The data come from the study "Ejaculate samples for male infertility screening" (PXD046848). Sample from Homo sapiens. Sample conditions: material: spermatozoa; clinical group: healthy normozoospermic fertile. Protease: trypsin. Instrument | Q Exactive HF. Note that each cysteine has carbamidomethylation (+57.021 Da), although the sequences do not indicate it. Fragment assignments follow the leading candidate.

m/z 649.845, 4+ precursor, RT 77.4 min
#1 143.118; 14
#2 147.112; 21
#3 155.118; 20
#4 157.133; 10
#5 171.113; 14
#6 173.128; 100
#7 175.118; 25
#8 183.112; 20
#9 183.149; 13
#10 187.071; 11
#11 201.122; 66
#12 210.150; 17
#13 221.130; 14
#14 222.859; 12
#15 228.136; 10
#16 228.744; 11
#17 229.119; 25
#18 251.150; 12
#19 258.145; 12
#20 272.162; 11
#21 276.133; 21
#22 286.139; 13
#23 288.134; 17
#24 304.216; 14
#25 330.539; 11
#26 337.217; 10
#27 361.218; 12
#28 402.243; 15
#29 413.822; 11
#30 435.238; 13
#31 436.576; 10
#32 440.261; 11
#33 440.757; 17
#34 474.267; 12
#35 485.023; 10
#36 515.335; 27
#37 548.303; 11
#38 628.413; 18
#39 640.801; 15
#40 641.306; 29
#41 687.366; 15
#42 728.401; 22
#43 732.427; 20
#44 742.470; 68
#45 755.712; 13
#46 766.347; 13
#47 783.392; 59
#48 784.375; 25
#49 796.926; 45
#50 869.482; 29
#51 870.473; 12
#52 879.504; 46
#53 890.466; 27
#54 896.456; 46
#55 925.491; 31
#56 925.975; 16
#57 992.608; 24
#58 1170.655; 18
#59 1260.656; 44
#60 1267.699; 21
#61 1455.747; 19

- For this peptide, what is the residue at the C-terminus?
  Arginine [R].

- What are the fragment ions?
  175.12 -> y1 +R | 402.24 -> y3 +LN | 515.34 -> y4 +I | 628.41 -> y5 +L | 742.47 -> y6 +N | 879.50 -> y7 +H | 440.26 -> y7²⁺ | 992.61 -> y8 +L | 728.40 -> y12²⁺ | 796.93 -> y13²⁺ +H | 925.49 -> y15²⁺ +AW | 201.12 -> b2 +LS | 183.11 -> b2-H2O | 173.13 -> a2 | 258.15 -> SLG internal | 272.16 -> LGT internal

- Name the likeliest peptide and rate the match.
  LSLGTFQAWHGMQFLHNLILNR
ID confidence: high
Other candidates: none close

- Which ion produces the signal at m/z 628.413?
  It is y5 at m/z 628.413: the last 5 residues (LILNR), charge 1+.

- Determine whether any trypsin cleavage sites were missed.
  None.

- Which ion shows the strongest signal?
  The identity of the m/z 173.128 peak is a2: the first 2 residues (LS), charge 1+, minus CO.